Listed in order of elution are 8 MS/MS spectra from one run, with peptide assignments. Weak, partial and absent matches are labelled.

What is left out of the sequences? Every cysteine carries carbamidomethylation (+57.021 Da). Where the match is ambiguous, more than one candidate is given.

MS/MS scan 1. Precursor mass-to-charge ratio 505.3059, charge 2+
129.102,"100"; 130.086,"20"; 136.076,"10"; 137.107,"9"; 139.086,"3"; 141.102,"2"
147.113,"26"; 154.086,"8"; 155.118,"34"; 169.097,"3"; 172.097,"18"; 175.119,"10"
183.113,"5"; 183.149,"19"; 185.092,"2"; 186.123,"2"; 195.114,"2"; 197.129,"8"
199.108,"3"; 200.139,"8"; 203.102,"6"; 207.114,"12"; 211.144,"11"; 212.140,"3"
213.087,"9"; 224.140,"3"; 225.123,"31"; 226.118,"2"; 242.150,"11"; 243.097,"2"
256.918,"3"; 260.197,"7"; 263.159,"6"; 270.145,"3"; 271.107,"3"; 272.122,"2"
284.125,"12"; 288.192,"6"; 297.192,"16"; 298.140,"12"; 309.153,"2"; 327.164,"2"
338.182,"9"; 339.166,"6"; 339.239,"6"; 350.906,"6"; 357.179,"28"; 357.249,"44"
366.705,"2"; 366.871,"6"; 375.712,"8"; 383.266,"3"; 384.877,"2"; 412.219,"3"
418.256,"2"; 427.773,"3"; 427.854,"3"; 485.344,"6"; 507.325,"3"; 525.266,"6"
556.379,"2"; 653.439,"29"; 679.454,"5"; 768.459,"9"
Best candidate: (+26)-SKDPAKPIK
Confidence: 90%
Alternative assignments: none
Organism: Treponema denticola | Measured neutral mass: 1008.597 Da
Labelled peaks: 147.113 y1, 260.197 y2, 357.249 y3, 485.344 y4, 556.379 y5, 653.439 y6, 768.459 y7, 242.150 b2, 357.179 b3, 525.266 b5, 375.712 b7++, 129.102 y1-H2O, 130.086 y1-NH3, 339.239 y3-H2O, 224.140 b2-H2O, 225.123 b2-NH3, 339.166 b3-H2O, 366.705 b7-H2O++, 284.125 int. DPA, 297.192 int. PAK, 412.219 int. KDPA

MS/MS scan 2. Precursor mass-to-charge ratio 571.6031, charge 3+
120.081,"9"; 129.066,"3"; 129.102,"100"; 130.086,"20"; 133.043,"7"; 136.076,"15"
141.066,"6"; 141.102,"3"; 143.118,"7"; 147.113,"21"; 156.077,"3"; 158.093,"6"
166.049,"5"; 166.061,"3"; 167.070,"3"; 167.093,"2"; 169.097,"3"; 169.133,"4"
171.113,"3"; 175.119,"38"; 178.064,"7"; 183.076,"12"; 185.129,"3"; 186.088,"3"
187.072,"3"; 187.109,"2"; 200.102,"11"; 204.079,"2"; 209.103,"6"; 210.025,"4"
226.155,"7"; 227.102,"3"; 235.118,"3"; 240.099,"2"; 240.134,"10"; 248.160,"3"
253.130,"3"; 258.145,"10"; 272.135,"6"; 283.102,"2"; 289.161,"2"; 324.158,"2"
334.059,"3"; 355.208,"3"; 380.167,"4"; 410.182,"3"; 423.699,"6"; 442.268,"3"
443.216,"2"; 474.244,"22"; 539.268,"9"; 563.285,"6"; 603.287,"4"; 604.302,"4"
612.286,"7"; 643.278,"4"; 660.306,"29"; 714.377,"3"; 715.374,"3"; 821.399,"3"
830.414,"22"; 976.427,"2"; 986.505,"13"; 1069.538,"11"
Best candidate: AQGNAHM(ox)GVGIGEGQNR isolated at M+1
Confidence: 95%
Alternative assignments: none
Organism: Treponema denticola | Measured neutral mass: 1711.787 Da (M+1 peak)
Labelled peaks: 175.119 y1, 289.161 y2, 474.244 y4, 603.287 y5, 660.306 y6, 830.414 y8, 986.505 y10, 200.102 b2, 158.093 y1-NH3, 272.135 y2-NH3, 643.278 y6-NH3, 1069.538 y11-CH4SO, 183.076 b2-NH3, 240.099 b3-NH3, 380.167 int. GNAH

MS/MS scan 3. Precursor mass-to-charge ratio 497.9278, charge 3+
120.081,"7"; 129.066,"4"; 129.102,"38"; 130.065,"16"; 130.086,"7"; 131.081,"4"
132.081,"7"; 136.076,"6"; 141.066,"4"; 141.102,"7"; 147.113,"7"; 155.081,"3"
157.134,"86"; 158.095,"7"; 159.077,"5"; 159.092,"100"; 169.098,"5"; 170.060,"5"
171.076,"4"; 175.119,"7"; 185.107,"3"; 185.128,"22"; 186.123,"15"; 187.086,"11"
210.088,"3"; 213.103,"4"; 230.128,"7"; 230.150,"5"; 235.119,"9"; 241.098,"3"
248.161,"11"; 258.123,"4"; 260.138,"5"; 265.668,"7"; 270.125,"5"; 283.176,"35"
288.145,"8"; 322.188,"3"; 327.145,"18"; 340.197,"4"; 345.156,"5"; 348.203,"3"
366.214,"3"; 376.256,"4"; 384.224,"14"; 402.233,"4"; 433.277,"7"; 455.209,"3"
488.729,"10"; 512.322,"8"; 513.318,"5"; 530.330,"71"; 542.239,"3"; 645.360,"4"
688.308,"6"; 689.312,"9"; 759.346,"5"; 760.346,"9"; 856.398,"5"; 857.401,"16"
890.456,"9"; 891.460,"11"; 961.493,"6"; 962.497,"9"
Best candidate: ALGTWAGSTDPGKTK isolated at M+2
Confidence: 99%
Alternative assignments: none
Organism: Treponema denticola | Measured neutral mass: 1490.762 Da (M+2 peak)
Labelled peaks: 147.113 y1, 248.161 y2, 376.256 y3, 433.277 y4, 530.330 y5, 265.668 y5++, 645.360 y6, 890.456 y9, 961.493 y10, 185.128 b2, 129.102 y1-H2O, 130.086 y1-NH3, 230.150 y2-H2O, 512.322 y5-H2O, 157.134 a2, 129.066 int. AG, 131.081 int. GT-CO, 141.066 int. GT-H2O, 155.081 int. PG, 159.077 int. GT, 186.123 int. GK, 230.128 int. WA-CO, 258.123 int. WA, 283.176 int. PGK, 327.145 int. GTW-H2O, 345.156 int. GTW, 384.224 int. PGKT, 159.092 immonium W, 891.460 y9 M+1, 962.497 y10 M+1

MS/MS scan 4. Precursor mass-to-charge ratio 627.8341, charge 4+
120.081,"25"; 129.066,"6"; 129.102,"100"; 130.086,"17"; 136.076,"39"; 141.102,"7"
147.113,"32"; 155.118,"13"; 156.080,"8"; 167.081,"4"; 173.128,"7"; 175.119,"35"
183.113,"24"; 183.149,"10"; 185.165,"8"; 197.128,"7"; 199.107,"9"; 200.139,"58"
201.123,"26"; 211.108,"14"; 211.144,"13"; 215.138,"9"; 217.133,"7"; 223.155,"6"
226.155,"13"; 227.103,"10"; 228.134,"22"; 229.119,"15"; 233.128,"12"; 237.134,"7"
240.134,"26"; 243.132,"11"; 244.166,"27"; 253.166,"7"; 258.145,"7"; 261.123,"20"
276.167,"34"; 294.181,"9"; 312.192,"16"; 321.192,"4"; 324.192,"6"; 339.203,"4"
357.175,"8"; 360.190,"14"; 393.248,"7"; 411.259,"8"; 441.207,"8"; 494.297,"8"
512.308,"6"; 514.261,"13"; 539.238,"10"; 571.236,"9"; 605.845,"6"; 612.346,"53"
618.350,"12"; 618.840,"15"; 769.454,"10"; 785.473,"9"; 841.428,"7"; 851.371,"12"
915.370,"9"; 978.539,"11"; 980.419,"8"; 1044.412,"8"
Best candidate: NLEVLEKPYVVNQSVDHN(deam)GKPK
Confidence: 35%
Alternative assignments: NLEVLEKPYVVN(deam)QSVDHNGKPK, 10%; NLEVLEKPYVVNQSVDHNGKPK isolated at M+1, 10%
Either deamidation, or the instrument picked a heavier isotope.
Measured neutral mass: 2507.307 Da
Labelled peaks for the leading candidate: 147.113 y1, 244.166 y2, 228.134 b2, 357.175 b3, 129.102 y1-H2O, 130.086 y1-NH3, 226.155 y2-H2O, 211.108 b2-NH3, 200.139 a2, 360.190 int. PYV, 136.076 immonium Y

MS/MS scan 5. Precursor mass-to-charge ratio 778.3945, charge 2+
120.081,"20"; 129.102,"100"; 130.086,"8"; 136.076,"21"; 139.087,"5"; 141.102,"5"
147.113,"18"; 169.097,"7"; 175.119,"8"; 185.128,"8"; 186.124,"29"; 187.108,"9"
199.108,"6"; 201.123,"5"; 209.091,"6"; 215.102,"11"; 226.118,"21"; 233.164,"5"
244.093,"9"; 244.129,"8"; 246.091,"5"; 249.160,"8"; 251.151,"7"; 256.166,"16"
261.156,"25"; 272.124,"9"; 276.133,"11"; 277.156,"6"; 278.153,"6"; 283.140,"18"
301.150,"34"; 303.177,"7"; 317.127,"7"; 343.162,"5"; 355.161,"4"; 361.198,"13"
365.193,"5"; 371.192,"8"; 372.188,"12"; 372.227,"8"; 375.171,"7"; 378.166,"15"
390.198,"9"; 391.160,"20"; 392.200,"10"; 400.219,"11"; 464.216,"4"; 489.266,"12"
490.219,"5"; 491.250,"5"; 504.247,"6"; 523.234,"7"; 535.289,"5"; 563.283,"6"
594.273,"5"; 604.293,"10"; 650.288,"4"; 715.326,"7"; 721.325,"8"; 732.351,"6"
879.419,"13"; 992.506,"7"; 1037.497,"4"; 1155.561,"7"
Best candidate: GKDVYIFQDVENK isolated at M+1
Confidence: 99%
Alternative assignments: none
Organism: Treponema denticola | Measured neutral mass: 1554.774 Da (M+1 peak)
Labelled peaks: 147.113 y1, 261.156 y2, 390.198 y3, 489.266 y4, 604.293 y5, 732.351 y6, 879.419 y7, 992.506 y8, 1155.561 y9, 186.124 b2, 301.150 b3, 400.219 b4, 563.283 b5, 129.102 y1-H2O, 130.086 y1-NH3, 244.129 y2-NH3, 372.188 y3-H2O, 715.326 y6-NH3, 169.097 b2-NH3, 283.140 b3-H2O, 372.227 a4, 535.289 a5, 187.108 int. DV-CO, 215.102 int. DV, 244.093 int. QD, 249.160 int. YI-CO, 276.133 int. FQ, 277.156 int. YI, 343.162 int. QDV, 378.166 int. DVY, 391.160 int. FQD, 491.250 int. DVYI, 504.247 int. IFQD, 120.081 immonium F, 136.076 immonium Y

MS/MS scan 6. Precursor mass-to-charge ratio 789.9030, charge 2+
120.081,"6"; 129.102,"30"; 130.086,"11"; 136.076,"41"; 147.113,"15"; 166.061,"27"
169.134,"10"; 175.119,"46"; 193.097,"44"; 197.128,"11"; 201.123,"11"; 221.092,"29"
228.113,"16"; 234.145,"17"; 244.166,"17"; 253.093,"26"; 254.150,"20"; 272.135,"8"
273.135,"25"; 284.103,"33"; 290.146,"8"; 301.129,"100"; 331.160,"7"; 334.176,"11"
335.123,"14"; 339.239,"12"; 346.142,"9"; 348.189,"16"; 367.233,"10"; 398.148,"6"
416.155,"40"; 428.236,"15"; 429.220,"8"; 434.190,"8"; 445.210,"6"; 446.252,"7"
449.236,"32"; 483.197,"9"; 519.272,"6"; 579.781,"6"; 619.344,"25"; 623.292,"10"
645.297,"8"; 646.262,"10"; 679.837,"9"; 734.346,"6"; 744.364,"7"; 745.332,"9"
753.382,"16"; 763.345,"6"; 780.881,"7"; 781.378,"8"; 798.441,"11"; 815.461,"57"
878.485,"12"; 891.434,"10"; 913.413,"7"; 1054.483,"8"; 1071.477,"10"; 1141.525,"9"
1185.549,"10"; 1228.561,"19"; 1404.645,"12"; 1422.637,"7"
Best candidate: YHDFTVPVGITNSK isolated at M+1
Confidence: 99%
Alternative assignments: none
Organism: Treponema denticola | Measured neutral mass: 1577.791 Da (M+1 peak)
Labelled peaks: 147.113 y1, 234.145 y2, 348.189 y3, 449.236 y4, 619.344 y6, 815.461 y8, 301.129 b2, 416.155 b3, 763.345 b6, 129.102 y1-H2O, 130.086 y1-NH3, 331.160 y3-NH3, 798.441 y8-NH3, 398.148 b3-H2O, 646.262 b5-H2O, 745.332 b6-H2O, 273.135 a2, 780.881 p-NH3++, 169.134 int. VP-CO, 197.128 int. VP, 201.123 int. TV, 253.093 int. HD, 254.150 int. PVG, 367.233 int. PVGI, 120.081 immonium F, 136.076 immonium Y, 781.378 p-NH3++ M+1

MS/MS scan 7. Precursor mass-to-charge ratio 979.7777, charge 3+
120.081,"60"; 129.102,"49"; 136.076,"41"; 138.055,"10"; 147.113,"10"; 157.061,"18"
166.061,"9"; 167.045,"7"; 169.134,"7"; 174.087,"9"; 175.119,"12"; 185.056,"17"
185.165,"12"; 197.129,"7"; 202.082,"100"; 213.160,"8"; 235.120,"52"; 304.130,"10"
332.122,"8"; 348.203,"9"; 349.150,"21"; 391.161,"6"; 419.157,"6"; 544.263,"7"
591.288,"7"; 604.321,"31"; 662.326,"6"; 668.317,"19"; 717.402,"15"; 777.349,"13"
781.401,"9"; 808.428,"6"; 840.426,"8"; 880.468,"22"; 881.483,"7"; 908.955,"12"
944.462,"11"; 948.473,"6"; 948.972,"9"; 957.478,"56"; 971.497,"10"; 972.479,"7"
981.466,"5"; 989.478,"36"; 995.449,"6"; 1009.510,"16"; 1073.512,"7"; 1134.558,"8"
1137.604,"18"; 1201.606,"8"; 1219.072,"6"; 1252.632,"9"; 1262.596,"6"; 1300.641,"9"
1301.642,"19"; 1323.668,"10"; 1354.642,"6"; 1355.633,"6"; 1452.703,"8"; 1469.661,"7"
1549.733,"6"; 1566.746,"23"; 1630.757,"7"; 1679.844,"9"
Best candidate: SNFSGSYTDPHINEADKEYLGAAFM(ox)R isolated at M+1
Confidence: 90%
Alternative assignments: none
Organism: Treponema denticola | Measured neutral mass: 2936.311 Da (M+1 peak)
Labelled peaks: 175.119 y1, 668.317 y6, 781.401 y7, 944.462 y8, 1073.512 y9, 1201.606 y10, 1630.757 y14, 989.478 y17++, 202.082 b2, 349.150 b3, 604.321 y6-CH4SO, 717.402 y7-CH4SO, 880.468 y8-CH4SO, 1009.510 y9-CH4SO, 1137.604 y10-CH4SO, 1252.632 y11-CH4SO, 1323.668 y12-CH4SO, 1452.703 y13-CH4SO, 1566.746 y14-CH4SO, 1679.844 y15-CH4SO, 957.478 y17-CH4SO++, 185.056 b2-NH3, 332.122 b3-NH3, 419.157 b4-NH3, 174.087 a2, 235.120 int. PH, 348.203 int. PHI, 591.288 int. PHINE, 662.326 int. PHINEA, 120.081 immonium F, 136.076 immonium Y

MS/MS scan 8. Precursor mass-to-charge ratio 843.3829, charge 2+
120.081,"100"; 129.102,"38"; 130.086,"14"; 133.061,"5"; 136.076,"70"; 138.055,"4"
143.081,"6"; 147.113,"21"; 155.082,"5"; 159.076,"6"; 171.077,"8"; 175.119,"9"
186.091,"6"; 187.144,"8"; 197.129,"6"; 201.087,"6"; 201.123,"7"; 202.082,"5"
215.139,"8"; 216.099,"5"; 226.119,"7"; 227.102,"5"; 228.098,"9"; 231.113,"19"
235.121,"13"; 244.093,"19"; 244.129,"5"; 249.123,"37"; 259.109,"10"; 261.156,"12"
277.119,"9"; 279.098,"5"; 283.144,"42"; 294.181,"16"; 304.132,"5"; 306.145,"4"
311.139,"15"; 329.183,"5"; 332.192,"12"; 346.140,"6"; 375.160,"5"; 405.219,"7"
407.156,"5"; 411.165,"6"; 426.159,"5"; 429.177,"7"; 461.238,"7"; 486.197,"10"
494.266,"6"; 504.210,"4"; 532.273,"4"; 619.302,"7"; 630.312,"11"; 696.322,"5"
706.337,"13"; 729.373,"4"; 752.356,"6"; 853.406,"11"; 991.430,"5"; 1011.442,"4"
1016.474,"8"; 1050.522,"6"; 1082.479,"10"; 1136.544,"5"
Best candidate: EFSTGFYFSSAEANK isolated at M+1
Confidence: 99%
Alternative assignments: none
Organism: Treponema denticola | Measured neutral mass: 1684.751 Da (M+1 peak)
Labelled peaks: 147.113 y1, 261.156 y2, 332.192 y3, 461.238 y4, 532.273 y5, 619.302 y6, 706.337 y7, 853.406 y8, 1016.474 y9, 277.119 b2, 129.102 y1-H2O, 130.086 y1-NH3, 244.129 y2-NH3, 259.109 b2-H2O, 346.140 b3-H2O, 504.210 b5-H2O, 249.123 a2, 159.076 int. TG, 201.087 int. AE, 283.144 int. FY-CO, 306.145 int. TGF, 311.139 int. FY, 120.081 immonium F, 136.076 immonium Y

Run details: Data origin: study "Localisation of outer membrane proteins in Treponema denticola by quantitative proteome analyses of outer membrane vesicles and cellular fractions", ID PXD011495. Sample from Treponema denticola ATCC 35405. Recorded for this sample: strain: ATCC 35405. The peptides result from digestion with trypsin. Measured on Q Exactive.